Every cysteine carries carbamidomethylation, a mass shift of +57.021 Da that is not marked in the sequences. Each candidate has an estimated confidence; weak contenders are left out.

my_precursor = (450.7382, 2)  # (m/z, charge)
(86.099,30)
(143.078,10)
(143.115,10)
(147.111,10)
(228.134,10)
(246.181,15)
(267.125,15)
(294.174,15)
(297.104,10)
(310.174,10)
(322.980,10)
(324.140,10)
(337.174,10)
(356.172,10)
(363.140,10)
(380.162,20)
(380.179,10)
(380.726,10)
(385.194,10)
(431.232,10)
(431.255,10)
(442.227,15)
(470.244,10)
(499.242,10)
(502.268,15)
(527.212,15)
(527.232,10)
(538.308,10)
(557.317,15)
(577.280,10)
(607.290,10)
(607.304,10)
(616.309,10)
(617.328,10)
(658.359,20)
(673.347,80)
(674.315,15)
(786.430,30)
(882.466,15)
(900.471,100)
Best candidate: GGLGNAHFK
Probability correct: 0.99
PTMs: none
Molecular formula: C40H61N13O11
Theoretical neutral mass: 899.4613 Da
Explained intensity: 60%
Backbone bonds with an ion: 7 of 8
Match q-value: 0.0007
Source protein: GTPase Obg (obg, O25074)
Protein positions: 120-128
Residues the ladder does not order: none
Explained peaks:
prec: 900.471
y6: 673.347
immonium L/I: 86.099
y7: 786.430
int(GNAH): 380.162
y2: 294.174
prec-NH3(2+): 442.227
y4: 502.268
y1: 147.111
b3: 228.134
y6(2+): 337.174
int(AHF): 356.172
y7-NH3(2+): 385.194
y3: 431.232
b6: 470.244
b7: 607.290
y5: 616.309

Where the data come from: Sample conditions: organism: Helicobacter pylori. Digested with trypsin.